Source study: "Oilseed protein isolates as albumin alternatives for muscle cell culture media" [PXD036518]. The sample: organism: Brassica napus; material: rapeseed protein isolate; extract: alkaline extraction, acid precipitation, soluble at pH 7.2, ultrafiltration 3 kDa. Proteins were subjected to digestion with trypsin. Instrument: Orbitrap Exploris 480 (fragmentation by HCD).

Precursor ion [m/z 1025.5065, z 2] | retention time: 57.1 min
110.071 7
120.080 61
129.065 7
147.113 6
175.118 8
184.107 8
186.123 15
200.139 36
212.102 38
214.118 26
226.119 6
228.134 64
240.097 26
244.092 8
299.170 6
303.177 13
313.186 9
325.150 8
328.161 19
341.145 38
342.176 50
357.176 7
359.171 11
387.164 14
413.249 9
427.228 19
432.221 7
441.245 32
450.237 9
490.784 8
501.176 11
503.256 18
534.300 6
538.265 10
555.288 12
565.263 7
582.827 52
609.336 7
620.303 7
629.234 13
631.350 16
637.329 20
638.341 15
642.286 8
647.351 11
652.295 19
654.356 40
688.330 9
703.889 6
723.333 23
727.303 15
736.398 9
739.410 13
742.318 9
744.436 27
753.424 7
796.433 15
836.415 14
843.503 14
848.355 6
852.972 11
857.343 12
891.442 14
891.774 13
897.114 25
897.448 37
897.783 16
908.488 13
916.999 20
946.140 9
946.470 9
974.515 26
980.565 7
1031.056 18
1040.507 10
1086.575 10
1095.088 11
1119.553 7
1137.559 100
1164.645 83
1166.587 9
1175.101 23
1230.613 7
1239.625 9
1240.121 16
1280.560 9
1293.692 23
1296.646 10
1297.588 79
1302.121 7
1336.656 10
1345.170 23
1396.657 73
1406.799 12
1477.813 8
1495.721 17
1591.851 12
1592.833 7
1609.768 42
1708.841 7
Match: NINVNVVC(+57.02)PGFIASDMTAK
Estimated probability: 0.99
Modified residues: carbamidomethylation on C8
Precursor error: -1.9 ppm
Explained intensity: 47%
Cleavages seen: 14 of 18
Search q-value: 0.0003
Neutral mass: 2048.998 Da
Order not shown by the fragments: N1-I2, G10-F11, M16-A18
Identified fragments: 120.080 F immonium | 147.113 y1 | 186.123 NV-CO internal | 200.139 a2 | 214.118 NV internal | 228.134 b2 | 313.186 VNV internal | 325.150 b3-NH3 | 328.161 NVN internal | 342.176 b3 | 413.249 a4 | 427.228 NVNV internal | 441.245 b4 | 450.237 y4 | 538.265 b5-NH3 | 555.288 b5 | 565.263 y5 | 637.329 b6-NH3 | 652.295 y6 | 654.356 b6 | 723.333 y7 | 736.398 b7-NH3 | 753.424 b7 | 836.415 y8 | 1040.507 y10 | 1119.553 y11-H2O | 1137.559 y11 | 1280.560 y12-NH3 | 1297.588 y12 | 1396.657 y13 | 1495.721 y14 | 1609.768 y15 | 1708.841 y16